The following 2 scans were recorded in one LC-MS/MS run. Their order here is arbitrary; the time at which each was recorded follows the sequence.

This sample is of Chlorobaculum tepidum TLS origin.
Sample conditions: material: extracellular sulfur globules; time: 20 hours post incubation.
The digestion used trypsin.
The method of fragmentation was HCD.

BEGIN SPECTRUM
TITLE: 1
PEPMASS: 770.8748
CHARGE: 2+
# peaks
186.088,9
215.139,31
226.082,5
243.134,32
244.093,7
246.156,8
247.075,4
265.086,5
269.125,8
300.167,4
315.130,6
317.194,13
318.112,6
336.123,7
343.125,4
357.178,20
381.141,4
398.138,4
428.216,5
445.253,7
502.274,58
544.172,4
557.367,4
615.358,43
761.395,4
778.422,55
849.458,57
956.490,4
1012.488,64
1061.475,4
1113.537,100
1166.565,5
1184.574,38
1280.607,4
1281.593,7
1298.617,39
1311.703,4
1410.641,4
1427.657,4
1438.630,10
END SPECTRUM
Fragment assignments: 246.156 y2 +AR | 317.194 y3 +A | 445.253 y4 +Q | 502.274 y5 +G | 615.358 y6 +L | 778.422 y7 +Y | 849.458 y8 +A | 1012.488 y9 +M[+31.9898] | 1113.537 y10 +T | 1184.574 y11 +A | 1298.617 y12 +N | 1427.657 y13 +E | 243.134 b2 +LE | 357.178 b3 +N | 428.216 b4 +A | 300.167 y3-NH3 | 761.395 y7-NH3 | 1166.565 y11-H2O | 1280.607 y12-H2O | 1281.593 y12-NH3 | 1410.641 y13-NH3 | 215.139 a2 | 186.088 int NA | 226.082 int EN-H2O | 244.093 int EN | 247.075 int TM[+31.9898]-H2O | 265.086 int TM[+31.9898] | 315.130 int ENA | 318.112 int ATM[+31.9898]-H2O | 336.123 int ATM[+31.9898] | 398.138 int M[+31.9898]AY
Peptide call: LENATM[+31.9898]AYLGQAAR
Confidence: 0.90
Recorded at 34.3 min

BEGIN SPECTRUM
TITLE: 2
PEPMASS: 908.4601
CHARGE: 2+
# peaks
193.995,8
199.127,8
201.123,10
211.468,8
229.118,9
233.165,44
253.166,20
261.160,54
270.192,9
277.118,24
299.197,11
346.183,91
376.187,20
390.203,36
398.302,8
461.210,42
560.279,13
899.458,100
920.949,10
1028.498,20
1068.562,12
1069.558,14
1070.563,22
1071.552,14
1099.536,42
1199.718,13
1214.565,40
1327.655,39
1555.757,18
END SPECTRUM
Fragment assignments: 346.183 y3 +GNR | 461.210 y4 +N[+0.9840] | 560.279 y5 +V | 899.458 y8 +PEI | 1028.498 y9 +E | 1099.536 y10 +A | 1214.565 y11 +D | 1327.655 y12 +L | 1555.757 y14 +EV | 261.160 b2 +LF | 390.203 b3 +E | 233.165 a2 | 201.123 int EV-CO | 229.118 int EV | 277.118 int FE | 376.187 int FEV
Peptide call: LFEVLDAEPEIVN[+0.9840]GNR
Confidence: 0.99
Recorded at 46.3 min